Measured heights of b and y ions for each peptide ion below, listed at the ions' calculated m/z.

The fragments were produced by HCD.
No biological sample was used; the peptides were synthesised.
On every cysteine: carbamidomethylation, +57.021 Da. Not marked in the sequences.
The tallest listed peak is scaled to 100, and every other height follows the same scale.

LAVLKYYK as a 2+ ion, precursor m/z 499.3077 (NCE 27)
(147.1128, 24) y1
(185.1284, 100) b2
(284.1969, 34) b3
(310.1761, 9) y2
(397.2809, 5) b4
(407.2471, 30) y6²⁺
(442.7657, 14) y7²⁺
(473.2395, 18) y3
(525.3759, 2) b5
(601.3344, 20) y4
(688.4392, 5) b6
(714.4185, 30) y5
(813.4869, 34) y6
(851.5026, 2) b7
(884.5240, 9) y7

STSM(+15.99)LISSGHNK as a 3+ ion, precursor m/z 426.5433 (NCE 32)
(147.1128, 9) y1
(189.0870, 18) b2
(199.6110, 2) y3²⁺
(228.1217, 2) y4²⁺
(261.1557, 19) y2
(271.6377, 5) y5²⁺
(276.1190, 2) b3
(315.1537, 5) y6²⁺
(371.6957, 2) y7²⁺
(398.2146, 12) y3
(423.1544, 12) b4
(428.2378, 4) y8²⁺
(455.2361, 18) y4
(501.7555, 3) y9²⁺
(536.2385, 8) b5
(542.2681, 30) y5
(545.2715, 4) y10²⁺
(629.3002, 100) y6
(742.3842, 30) y7
(855.4683, 26) y8

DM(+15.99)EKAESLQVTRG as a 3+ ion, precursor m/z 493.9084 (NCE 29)
(216.6319, 3) y4²⁺
(232.1404, 5) y2
(263.0696, 9) b2
(280.6612, 5) y5²⁺
(333.1881, 37) y3
(337.2032, 3) y6²⁺
(360.6471, 2) b6²⁺
(392.1122, 5) b3
(404.1631, 11) b7²⁺
(432.2565, 97) y4
(460.7051, 4) b8²⁺
(520.2072, 2) b4
(524.7344, 3) b9²⁺
(544.8066, 3) y10²⁺
(560.3151, 100) y5
(591.2443, 4) b5
(609.3279, 6) y11²⁺
(673.3992, 6) y6
(720.2869, 10) b6
(760.4312, 4) y7
(807.3189, 33) b7
(920.4030, 8) b8
(1048.4615, 2) b9

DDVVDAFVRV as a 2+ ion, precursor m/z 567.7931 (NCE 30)
(118.0863, 5) y1
(231.0612, 34) b2
(274.1874, 8) y2
(330.1296, 53) b3
(373.2558, 7) y3
(403.2320, 1) y7²⁺
(429.1980, 5) b4
(452.7662, 1) y8²⁺
(520.3242, 22) y4
(591.3613, 33) y5
(615.2620, 1) b6
(706.3882, 100) y6
(805.4567, 75) y7
(904.5251, 8) y8

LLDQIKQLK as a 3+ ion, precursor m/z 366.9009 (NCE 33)
(147.1128, 85) y1
(227.1754, 10) b2
(258.6788, 2) y4²⁺
(260.1969, 38) y2
(315.2209, 4) y5²⁺
(342.2024, 3) b3
(379.2502, 13) y6²⁺
(388.2554, 48) y3
(436.7636, 80) y7²⁺
(470.2609, 9) b4
(493.3057, 29) y8²⁺
(516.3504, 100) y4
(629.4344, 72) y5
(757.4930, 23) y6
(839.4985, 3) b7
(872.5200, 39) y7

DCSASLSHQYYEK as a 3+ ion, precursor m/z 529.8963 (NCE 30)
(147.1128, 16) y1
(276.0649, 26) b2
(276.1554, 6) y2
(363.0969, 3) b3
(434.2034, 5) y6²⁺
(439.2187, 5) y3
(477.7194, 15) y7²⁺
(534.2615, 11) y8²⁺
(577.7775, 36) y9²⁺
(602.2820, 7) y4
(613.2960, 37) y10²⁺
(656.8120, 100) y11²⁺
(730.3406, 7) y5
(736.8274, 2) y12²⁺
(867.3995, 8) y6
(954.4316, 12) y7
(1067.5156, 2) y8
(1154.5476, 3) y9

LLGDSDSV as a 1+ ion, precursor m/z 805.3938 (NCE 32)
(118.0863, 3) y1
(205.1183, 54) y2
(227.1754, 100) b2
(284.1969, 28) b3
(320.1452, 12) y3
(399.2238, 46) b4
(407.1772, 13) y4
(486.2558, 19) b5
(579.2256, 26) y6
(601.2828, 29) b6
(688.3148, 14) b7
(692.3098, 24) y7

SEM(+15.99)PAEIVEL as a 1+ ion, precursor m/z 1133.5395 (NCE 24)
(364.1173, 9) b3
(461.1701, 1) b4
(532.2072, 14) b5
(602.3396, 3) y5
(661.2498, 50) b6
(770.4294, 51) y7
(774.3339, 100) b7
(873.4022, 97) b8
(917.4648, 12) y8
(1002.4448, 57) b9